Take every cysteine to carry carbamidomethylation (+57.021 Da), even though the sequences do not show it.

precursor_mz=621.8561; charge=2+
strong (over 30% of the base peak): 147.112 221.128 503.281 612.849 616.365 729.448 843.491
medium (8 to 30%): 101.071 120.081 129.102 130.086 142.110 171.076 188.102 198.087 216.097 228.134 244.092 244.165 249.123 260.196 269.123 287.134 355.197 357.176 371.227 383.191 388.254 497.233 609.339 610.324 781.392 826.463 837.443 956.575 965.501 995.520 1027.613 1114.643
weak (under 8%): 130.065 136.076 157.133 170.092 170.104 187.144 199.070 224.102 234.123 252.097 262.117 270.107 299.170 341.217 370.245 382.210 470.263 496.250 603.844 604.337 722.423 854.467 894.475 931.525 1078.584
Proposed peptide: QSALNLIDQIK (0.99)
Modified residues: none
Formula: C54H95N15O18
Intensity explained: 76%
Backbone bonds with an ion: 10 of 10
Source protein: Peroxidase (AXG93_1847s1520, A0A176VGG8)
Protein positions: 128-138
Neutral mass: 1241.698 Da
Matched peaks: precursor-18^2 612.849, y7 843.491, y5 616.365, y4 503.281, y6 729.448, y1 147.112, y9 1027.613, b2 216.097, y8 956.575, b3 287.134, a1 101.071, y1-17 130.086, y1-18 129.102, y7-17 826.463, b2-18 198.087, LN internal 228.134, y2 260.196, b3-18 269.123, y3 388.254, b9-18 965.501, b5-17 497.233, y10 1114.643, a2 188.102, b8-18 837.443, IDQ internal 357.176, b4-17 383.191, y3-17 371.227, DQ internal 244.092, b6-18 609.339, y3-18 370.245, b5-18 496.250, b2-17 199.070, b7-18 722.423, LNL internal 341.217, b4-18 382.210, ALN internal 299.170, b3-17 270.107, LIDQ internal 470.263, b10-18 1078.584

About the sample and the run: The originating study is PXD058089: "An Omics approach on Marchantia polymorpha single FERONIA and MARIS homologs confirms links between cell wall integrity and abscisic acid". The specimen is from Marchantia polymorpha. Sample conditions: run type: fraction series; material: thallus with rhizoids; pooled conditions: Tak-1, Tak-2, Mpfer-1, Mpmri-1; extract: strong cation exchange fractionation; fraction: SCX fraction 6. Protease used: trypsin. Spectra from Q Exactive Plus, fragmentation method HCD.